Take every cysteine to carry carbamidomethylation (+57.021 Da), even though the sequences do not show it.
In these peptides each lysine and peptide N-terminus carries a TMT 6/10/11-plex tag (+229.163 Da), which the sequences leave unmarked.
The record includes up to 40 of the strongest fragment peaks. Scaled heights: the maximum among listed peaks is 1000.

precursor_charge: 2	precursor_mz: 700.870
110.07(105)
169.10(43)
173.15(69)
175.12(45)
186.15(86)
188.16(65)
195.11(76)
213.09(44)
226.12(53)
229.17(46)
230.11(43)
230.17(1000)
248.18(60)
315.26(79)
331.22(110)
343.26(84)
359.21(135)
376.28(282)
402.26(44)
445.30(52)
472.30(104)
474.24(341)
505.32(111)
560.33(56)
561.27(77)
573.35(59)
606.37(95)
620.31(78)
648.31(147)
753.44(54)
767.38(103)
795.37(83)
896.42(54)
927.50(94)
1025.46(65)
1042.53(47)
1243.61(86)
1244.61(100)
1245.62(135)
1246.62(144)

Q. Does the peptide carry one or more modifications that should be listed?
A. Yes. What should be reported: deamidation on Q1 and deamidation on N2.

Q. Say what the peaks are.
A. 376.28 is y1 +K, 505.32 is y2 +E, 606.37 is y3 +T, 753.44 is y4 +F, 927.50 is y6 +SS, 1042.53 is y7 +N[Deamidated], 359.21 is b1 +Q[Deamidated], 474.24 is b2 +N[Deamidated], 561.27 is b3 +S, 648.31 is b4 +S, 795.37 is b5 +F, 896.42 is b6 +T, 1025.46 is b7 +E, 331.22 is a1, 620.31 is a4, 767.38 is a5, 230.17 is intact tag

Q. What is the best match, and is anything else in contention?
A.
- Q[Deamidated]N[Deamidated]SSFTEK [very strong]

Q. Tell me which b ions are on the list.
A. b1, b2, b3, b4, b5, b6 and b7.

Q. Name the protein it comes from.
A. ATP-binding cassette sub-family A member 2 (Abca2, P41234), residues 626 to 633.